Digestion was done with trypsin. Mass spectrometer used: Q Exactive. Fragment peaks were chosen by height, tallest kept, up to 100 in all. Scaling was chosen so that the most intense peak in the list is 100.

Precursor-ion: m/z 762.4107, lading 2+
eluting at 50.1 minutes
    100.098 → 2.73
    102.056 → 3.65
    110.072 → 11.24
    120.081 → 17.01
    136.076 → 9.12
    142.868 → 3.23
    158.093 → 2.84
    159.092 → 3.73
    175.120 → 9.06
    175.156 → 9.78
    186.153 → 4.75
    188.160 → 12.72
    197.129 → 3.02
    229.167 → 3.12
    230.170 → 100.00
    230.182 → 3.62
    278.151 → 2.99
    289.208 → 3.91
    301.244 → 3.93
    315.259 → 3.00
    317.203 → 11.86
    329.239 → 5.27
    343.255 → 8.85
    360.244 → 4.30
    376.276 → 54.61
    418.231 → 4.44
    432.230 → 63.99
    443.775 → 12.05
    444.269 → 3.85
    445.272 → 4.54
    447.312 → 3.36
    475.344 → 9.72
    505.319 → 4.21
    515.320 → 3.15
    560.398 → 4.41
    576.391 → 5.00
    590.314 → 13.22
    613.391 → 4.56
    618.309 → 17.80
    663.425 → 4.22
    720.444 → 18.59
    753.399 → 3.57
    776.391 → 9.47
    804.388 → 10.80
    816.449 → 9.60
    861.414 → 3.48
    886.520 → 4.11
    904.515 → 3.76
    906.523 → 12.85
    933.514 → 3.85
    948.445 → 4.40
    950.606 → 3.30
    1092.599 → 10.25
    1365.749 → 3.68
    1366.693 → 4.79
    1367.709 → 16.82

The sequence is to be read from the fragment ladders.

A neutral mass of 1522.807 Da follows from the precursor at m/z 762.4107 with charge 2+.

The y ions, taken from the C-terminus, build up from water plus a proton (19.018):
y1 376.276: +357.258 = K(+229.16)
y2 475.344: +99.068 = V
y3 576.391: +101.047 = T
y4 663.425: +87.034 = S
y5 720.444: +57.019 = G
y6 906.523: +186.079 = W
y7 1092.599: +186.076 = W
Interval from the last y ion to the full peptide (MH+): 431.22 = a gap, perhaps D + S, after taking off the terminal +229.16

Here is the b series, read from the N-terminus and starting from a proton (1.007):
b1 317.203: +316.196 = S with the terminal +229.16
b2 432.230: +115.027 = D
b3 618.309: +186.079 = W
b4 804.388: +186.079 = W
b5 861.414: +57.026 = G
b6 948.445: +87.031 = S
Step from the final b ion to the whole peptide (MH+ - H2O): 557.36 = an unassigned stretch

The matched peptide is (tmt)-SDWWGSTVK(tmt), calculated mass 1522.819 Da.

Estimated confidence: 99%
Assignments: immonium W = 159.092; whole tag = 230.170; a1 = 289.208; b1 = 317.203; y1 = 376.276; b2 = 432.230; y2 = 475.344; y3 = 576.391; a3 = 590.314; b3 = 618.309; y4 = 663.425; y5 = 720.444; a4 = 776.391; b4 = 804.388; b5 = 861.414; y6 = 906.523; b6 = 948.445; y7 = 1092.599